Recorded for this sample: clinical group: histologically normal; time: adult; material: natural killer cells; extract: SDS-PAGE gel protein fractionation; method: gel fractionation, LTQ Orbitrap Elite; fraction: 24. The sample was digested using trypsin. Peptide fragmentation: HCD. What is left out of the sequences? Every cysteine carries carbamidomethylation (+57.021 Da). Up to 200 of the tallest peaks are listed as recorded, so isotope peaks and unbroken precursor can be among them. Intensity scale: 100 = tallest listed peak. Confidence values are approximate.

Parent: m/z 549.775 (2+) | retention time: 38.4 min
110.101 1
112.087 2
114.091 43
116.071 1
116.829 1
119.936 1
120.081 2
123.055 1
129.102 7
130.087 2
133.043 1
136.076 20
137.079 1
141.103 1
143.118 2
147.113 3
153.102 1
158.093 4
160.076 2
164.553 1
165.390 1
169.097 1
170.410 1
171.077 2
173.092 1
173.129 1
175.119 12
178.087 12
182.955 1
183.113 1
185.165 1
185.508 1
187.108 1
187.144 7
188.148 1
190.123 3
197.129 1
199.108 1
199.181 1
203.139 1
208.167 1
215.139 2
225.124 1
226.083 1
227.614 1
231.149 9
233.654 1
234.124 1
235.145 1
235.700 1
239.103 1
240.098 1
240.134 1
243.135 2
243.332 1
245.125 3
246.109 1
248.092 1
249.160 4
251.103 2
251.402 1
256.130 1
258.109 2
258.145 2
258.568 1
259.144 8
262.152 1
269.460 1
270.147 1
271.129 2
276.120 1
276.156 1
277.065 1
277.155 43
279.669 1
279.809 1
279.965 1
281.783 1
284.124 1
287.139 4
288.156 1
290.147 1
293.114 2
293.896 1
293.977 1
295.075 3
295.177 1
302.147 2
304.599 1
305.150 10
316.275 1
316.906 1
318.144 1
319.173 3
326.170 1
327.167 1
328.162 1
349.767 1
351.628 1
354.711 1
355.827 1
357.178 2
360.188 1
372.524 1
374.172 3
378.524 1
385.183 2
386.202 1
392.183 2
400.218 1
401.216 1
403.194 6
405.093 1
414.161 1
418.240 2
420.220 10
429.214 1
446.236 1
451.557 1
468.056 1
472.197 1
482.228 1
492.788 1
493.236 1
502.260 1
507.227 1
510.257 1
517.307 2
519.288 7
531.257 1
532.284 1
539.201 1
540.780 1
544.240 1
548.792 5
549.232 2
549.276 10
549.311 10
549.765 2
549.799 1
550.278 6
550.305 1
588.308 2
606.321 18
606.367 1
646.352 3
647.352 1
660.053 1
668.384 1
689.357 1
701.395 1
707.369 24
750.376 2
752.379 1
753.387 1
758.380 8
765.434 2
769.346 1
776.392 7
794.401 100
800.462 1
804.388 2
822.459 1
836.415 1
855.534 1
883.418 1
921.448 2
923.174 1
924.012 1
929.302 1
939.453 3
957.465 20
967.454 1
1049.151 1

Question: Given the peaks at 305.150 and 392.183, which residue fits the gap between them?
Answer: gap=87.033; residue=serine (S); residue mass=87.032

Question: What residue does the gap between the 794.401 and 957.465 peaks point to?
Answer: The difference is 163.064, which corresponds to tyrosine (Y), residue mass 163.063.

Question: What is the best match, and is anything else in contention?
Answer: [Acetyl]-VYSTSVTGSR
Reliability: very high, 99%

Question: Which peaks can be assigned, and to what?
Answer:
112.087: R-NH3 immonium
114.091: a1
136.076: Y immonium
137.079: Y immonium isotope
158.093: y1-NH3
169.097: internal-SV-H2O
175.119: y1
187.108: internal-SV
240.134: internal-VTG-H2O
245.125: y2-NH3
246.109: internal-TGS
251.103: internal-YS
258.109: internal-STS-H2O
258.145: internal-VTG
262.152: y2
270.147: internal-TSV-H2O
276.120: internal-STS
277.155: a2
287.139: b2-H2O
288.156: internal-TSV
302.147: y3-NH3
305.150: b2
319.173: y3
374.172: b3-H2O
392.183: b3
403.194: y4-NH3
420.220: y4
502.260: y5-NH3
519.288: y5
588.308: y6-H2O
606.321: y6
689.357: y7-H2O
707.369: y7
776.392: y8-H2O
794.401: y8
939.453: y9-H2O
957.465: y9

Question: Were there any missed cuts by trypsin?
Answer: The peptide contains none.